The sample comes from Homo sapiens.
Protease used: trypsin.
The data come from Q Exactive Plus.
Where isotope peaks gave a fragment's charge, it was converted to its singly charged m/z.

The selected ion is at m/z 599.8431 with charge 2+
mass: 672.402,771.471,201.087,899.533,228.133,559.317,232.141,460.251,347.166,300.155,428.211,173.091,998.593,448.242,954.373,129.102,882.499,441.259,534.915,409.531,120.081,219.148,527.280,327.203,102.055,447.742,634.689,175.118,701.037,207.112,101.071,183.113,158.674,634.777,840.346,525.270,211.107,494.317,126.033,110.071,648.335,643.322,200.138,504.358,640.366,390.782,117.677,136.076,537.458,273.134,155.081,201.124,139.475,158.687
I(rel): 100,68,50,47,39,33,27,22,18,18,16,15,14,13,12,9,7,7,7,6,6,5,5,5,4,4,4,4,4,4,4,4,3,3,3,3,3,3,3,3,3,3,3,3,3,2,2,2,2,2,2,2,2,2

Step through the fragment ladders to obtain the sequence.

Precursor at m/z 599.8431 and 2+, hence neutral mass 1197.672 Da.

y ions: C-terminus first, starting mass water plus a proton (19.018):
y1 175.118: +156.100 = R
y2 232.141: +57.023 = G
y3 347.166: +115.025 = D
y4 460.251: +113.085 = L/I
y5 559.317: +99.066 = V
y6 672.402: +113.085 = L/I
y7 771.471: +99.069 = V
y8 899.533: +128.062 = Q
y9 998.593: +99.060 = V
What is left from the last y ion to MH+: 200.09 = a gap (could be A + E, in either order)

b ions, from the N-terminus, starting at a proton (1.007):
b2 201.087: +200.080 = a gap (could be A + E, in either order)
b3 300.155: +99.068 = V
b4 428.211: +128.056 = Q
b5 527.280: +99.069 = V
b6 640.366: +113.086 = L/I

Putting the steps together: <200.080>VQVLVLDGR. This is not a full sequence. Each L may be isoleucine.

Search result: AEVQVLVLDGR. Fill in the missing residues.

- AE: calculated 200.080, observed 200.080
The whole peptide comes to 1197.672 Da, against 1197.672 measured.

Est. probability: 99%
Assigned peaks: [(175.118, "y1"), (232.141, "y2"), (347.166, "y3"), (460.251, "y4"), (559.317, "y5"), (672.402, "y6"), (771.471, "y7"), (899.533, "y8"), (998.593, "y9"), (201.087, "b2"), (300.155, "b3"), (428.211, "b4"), (527.280, "b5"), (640.366, "b6"), (882.499, "y8-NH3"), (441.259, "y8-H2O(2+)"), (173.091, "a2"), (200.138, "internal VQ-CO"), (228.133, "internal VQ"), (327.203, "internal VQV"), (101.071, "imm(Q)"), (102.055, "imm(E)")]